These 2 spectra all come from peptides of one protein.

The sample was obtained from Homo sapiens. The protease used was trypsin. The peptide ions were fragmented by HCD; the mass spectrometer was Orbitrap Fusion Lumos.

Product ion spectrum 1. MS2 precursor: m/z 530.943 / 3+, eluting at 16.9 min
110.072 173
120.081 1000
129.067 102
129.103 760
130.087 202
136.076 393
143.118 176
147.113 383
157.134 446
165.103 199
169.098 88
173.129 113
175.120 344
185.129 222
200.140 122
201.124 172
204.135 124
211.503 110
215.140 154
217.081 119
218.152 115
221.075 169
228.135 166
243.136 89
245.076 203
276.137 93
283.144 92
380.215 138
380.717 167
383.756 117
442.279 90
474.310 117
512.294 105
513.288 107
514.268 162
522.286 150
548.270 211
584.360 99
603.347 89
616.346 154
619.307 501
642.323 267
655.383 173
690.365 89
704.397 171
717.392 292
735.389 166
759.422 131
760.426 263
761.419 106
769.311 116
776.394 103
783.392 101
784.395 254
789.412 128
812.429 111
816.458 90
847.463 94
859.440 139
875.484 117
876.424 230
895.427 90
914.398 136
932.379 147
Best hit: KADIGVAM[Oxidation]GIAGSDAAK
Confidence: firm, 99%
Fragment matches:
y1-H2O: 129.103
y1-NH3: 130.087
y1: 147.113
b2: 200.140
y2-NH3: 201.124
y2: 218.152
internal-GVA: 228.135
b5 2+: 243.136
b11 2+: 522.286
y6: 548.270
y7: 619.307
b7: 655.383
b8-H2O: 784.395
y9: 789.412
b9: 859.440

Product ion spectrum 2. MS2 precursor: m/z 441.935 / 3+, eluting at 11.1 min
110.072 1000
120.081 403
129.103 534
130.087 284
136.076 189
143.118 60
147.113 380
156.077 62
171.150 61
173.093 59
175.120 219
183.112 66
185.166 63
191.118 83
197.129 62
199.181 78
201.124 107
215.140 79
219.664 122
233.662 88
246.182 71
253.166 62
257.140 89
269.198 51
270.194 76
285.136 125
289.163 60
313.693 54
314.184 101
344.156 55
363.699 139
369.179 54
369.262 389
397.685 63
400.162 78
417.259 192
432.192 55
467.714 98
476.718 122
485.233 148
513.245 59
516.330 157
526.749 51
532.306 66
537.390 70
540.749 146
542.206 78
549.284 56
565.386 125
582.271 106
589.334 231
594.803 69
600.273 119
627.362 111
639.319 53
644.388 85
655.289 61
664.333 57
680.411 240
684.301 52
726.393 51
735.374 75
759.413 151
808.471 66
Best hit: LRVPVDQVNRK
Confidence: firm, 99%
Fragment matches:
y1-H2O: 129.103
y1-NH3: 130.087
y1: 147.113
b4 2+: 233.662
b2-NH3: 253.166
b2: 270.194
y5-NH3 2+: 314.184
b3: 369.262
y3: 417.259
y4: 516.330
a5: 537.390
b5: 565.386
y5-NH3: 627.362
y5: 644.388
b6: 680.411
y6: 759.413
b7: 808.471

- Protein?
  Potassium-transporting ATPase alpha chain 1 (ATP4A, P20648).

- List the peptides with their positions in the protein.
  LRVPVDQVNRK (659-669), KADIGVAMGIAGSDAAK (738-754).

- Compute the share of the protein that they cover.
  Residues covered: 28; residues in the protein: 1035; coverage: 3%.